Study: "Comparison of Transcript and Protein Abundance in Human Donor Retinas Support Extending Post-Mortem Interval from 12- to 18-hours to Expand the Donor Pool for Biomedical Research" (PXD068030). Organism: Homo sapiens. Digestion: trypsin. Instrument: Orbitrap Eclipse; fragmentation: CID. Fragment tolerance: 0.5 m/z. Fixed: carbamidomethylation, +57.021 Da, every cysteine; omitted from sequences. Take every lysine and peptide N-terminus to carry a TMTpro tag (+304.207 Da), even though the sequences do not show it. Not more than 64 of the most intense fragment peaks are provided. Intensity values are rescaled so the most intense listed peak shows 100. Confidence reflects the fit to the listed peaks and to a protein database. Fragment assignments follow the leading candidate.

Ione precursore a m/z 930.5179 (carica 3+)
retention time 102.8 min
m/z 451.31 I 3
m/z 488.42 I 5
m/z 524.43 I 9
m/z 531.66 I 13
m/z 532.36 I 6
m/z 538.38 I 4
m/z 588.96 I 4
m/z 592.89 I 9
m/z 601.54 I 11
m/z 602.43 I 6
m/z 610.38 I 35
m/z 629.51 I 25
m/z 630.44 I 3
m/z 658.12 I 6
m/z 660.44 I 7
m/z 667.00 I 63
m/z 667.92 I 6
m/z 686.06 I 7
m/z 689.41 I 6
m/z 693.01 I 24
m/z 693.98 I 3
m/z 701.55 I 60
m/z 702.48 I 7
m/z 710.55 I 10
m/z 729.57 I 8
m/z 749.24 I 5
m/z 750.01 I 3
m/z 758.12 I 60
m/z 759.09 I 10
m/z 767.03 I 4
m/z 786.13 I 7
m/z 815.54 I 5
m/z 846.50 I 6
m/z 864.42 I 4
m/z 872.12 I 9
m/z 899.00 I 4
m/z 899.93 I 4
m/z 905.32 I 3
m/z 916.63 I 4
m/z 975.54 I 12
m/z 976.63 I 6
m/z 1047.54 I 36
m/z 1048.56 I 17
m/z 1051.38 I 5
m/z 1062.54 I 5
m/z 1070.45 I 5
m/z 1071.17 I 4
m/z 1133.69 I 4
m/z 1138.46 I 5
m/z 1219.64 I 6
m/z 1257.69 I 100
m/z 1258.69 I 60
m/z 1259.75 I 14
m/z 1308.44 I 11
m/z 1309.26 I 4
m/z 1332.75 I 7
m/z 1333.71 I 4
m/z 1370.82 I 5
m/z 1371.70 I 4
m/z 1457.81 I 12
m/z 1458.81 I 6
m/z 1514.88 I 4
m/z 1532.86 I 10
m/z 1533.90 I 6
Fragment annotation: 689.41 (y6); 1047.54 (y9); 524.43 (y9^2); 1257.69 (y11); 629.51 (y11^2); 1370.82 (y12); 1457.81 (y13); 729.57 (y13^2); 786.13 (y14^2); 864.42 (y15^2); 660.44 (b3); 846.50 (b5); 975.54 (b6); 1062.54 (b7); 1219.64 (b8); 610.38 (b8^2); 1332.75 (b9); 667.00 (b9^2); 710.55 (b10^2); 1532.86 (b11); 767.03 (b11^2); 815.54 (b12^2); 872.12 (b13^2); 1308.44 (b21^2); 601.54 (b8-H2O^2); 1514.88 (b11-H2O); 758.12 (b11-H2O^2); 976.63 (b6 13C); 1048.56 (y9 13C); 1258.69 (y11 13C); 1333.71 (b9 13C); 1371.70 (y12 13C); 1458.81 (y13 13C); 1533.90 (b11 13C)
Best hit: LLEGEESR[Deamidated]ISLPLPNFSSLNLR
Confidence: 0.90
Modifications: citrullination on R8 | Chemical formula: C118[13C]7H206N30[15N]2O39 | Calculated mass: 2788.5295 Da | Neutral mass: 2788.532 Da | Order not shown by the fragments: L1-E3, G4-E5, P14-F16, S17-L21